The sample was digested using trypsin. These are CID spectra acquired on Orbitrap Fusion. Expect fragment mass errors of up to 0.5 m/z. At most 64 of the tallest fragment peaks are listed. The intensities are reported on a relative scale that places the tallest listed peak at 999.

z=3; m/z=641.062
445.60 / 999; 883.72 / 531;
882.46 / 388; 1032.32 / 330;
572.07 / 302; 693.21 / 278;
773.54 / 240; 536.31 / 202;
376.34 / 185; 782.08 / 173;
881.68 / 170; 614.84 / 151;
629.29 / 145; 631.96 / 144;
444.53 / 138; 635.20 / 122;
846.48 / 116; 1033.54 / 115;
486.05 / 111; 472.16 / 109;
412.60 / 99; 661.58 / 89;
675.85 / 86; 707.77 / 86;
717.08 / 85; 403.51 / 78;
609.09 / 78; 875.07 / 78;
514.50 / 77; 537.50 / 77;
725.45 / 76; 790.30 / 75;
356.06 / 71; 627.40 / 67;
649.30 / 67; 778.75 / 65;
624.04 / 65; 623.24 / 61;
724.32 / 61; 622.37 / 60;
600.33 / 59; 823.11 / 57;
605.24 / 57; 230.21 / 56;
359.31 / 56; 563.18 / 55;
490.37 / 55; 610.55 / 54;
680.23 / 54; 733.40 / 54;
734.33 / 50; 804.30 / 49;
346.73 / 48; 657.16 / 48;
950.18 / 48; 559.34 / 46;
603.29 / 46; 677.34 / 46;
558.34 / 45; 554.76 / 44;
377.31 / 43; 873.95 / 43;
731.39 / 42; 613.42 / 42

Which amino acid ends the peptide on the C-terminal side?
It is lysine (K).

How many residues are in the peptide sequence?
A total of 11 residues.

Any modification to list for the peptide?
Yes. Mods: a TMT 6/10/11-plex tag on the N-terminus, a TMT 6/10/11-plex tag on K10 and a TMT 6/10/11-plex tag on K11.

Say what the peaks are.
376.34 y1 +K(tmt), 733.40 y2 +K(tmt), 445.60 y4++ +GV, 559.34 y6++ +LD, 661.58 y8++ +GF, 725.45 y9++ +Q, 782.08 y10++ +L, 472.16 b2 +(tmt)-EL, 600.33 b3 +Q, 657.16 b4 +G, 804.30 b5 +F, 1032.32 b7 +LD, 773.54 b10++ +GVK(tmt), 536.31 b8-H2O++, 572.07 a3, 629.29 a4, 635.20 precursor-H2O+++, 377.31 y1 isotope

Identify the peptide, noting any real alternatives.
(tmt)-ELQGFLDGVK(tmt)K(tmt), probability 99%

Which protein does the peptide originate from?
Negative elongation factor B (NELFB, Q8WX92), residues 282 to 292.

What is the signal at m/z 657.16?
Assignment for m/z 657.16: b4, i.e. the first 4 residues (ELQG), charge 1+.

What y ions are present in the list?
y1, y2, y4, y6, y8, y9 and y10.

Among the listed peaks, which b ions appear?
b2, b3, b4, b5, b7 and b10.